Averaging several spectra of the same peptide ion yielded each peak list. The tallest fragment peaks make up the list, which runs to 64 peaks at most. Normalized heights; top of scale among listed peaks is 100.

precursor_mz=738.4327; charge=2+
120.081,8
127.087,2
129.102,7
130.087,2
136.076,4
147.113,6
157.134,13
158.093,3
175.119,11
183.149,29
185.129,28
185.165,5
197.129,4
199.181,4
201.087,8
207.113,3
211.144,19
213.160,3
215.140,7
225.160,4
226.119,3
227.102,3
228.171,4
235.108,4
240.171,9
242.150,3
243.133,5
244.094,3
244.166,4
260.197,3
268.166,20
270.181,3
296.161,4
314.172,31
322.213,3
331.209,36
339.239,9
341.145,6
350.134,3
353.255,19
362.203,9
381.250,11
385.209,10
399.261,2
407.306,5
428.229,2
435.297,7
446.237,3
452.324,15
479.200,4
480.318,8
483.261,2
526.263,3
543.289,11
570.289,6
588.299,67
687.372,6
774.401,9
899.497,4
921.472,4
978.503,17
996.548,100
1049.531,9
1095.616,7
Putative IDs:
#1 LGPIVPGTVVPN(deam)GVR - 99%
PTMs: deamidation on N12
Theoretical neutral mass: 1474.8508 Da
Share of listed intensity explained: 49%
Source protein: 2-methylcitrate dehydratase (prpD, P77243)
Residues: 61-75
Species: Escherichia coli
Labelled peaks: 158.093 y1-NH3 | 175.119 y1 | 183.149 int. PI-CO | 185.165 int. IV-CO | 197.129 int. VP | 211.144 int. PI | 213.160 int. IV | 240.171 a3 | 268.166 b3 | 331.209 y3 | 353.255 a4 | 381.250 b4 | 428.229 y4-H2O | 446.237 y4 | 452.324 a5 | 480.318 b5 | 526.263 y5-NH3 | 543.289 y5 | 899.497 y9 | 996.548 y10 | 1095.616 y11

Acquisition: The sample comes from Escherichia coli. Method used for fragmentation: HCD.